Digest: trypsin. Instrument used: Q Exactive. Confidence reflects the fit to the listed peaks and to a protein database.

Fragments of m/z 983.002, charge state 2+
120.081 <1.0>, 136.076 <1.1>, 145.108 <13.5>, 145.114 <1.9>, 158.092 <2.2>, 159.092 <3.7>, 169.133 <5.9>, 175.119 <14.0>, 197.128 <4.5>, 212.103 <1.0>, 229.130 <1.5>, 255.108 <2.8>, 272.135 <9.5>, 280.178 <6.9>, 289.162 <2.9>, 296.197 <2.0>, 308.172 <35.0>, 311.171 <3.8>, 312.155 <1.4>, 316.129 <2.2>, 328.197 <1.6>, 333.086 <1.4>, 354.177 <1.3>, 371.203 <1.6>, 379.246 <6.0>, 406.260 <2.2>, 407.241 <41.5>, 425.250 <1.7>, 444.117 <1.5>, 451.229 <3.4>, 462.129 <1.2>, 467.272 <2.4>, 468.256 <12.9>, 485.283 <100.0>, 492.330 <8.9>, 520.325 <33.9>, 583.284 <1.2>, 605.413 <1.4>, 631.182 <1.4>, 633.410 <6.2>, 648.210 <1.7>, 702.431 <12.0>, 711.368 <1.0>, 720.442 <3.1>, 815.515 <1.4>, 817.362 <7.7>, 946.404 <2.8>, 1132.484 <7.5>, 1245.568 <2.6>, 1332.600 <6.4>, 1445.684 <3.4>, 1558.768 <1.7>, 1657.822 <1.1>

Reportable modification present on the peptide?
Yes, specifically an iTRAQ 4-plex tag on the N-terminus and carbamidomethylation on C10.

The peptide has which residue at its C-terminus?
Arginine [R].

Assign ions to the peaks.
175.119 y1; 289.162 y2; 485.283 y4; 817.362 y7; 946.404 y8; 1132.484 y9; 1245.568 y10; 1332.600 y11; 1445.684 y12; 1558.768 y13; 1657.822 y14; 308.172 b1; 407.241 b2; 520.325 b3; 633.410 b4; 720.442 b5; 158.092 y1-NH3; 272.135 y2-NH3; 371.203 y3-NH3; 467.272 y4-H2O; 468.256 y4-NH3; 583.284 y5-NH3; 702.431 b5-H2O; 815.515 b6-H2O; 280.178 a1; 379.246 a2; 492.330 a3; 605.413 a4; 169.133 int PV-CO; 197.128 int PV; 311.171 int PVN; 312.155 int DPV; 316.129 int WE; 333.086 int GC(+57.02)D; 462.129 int EGC(+57.02)D; 136.076 imm. Y; 159.092 imm. W; 145.108 tag ion

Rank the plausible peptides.
  (+144.10)-YVLLSIWEGC(+57.02)DPVNR: firm, 99%

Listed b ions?
b1, b2, b3, b4 and b5.

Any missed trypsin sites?
No.

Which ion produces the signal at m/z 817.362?
Identity of m/z 817.362: y7 - the last 7 residues (GCDPVNR), charge 1+.

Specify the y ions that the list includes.
y1, y2, y4, y7, y8, y9, y10, y11, y12, y13 and y14.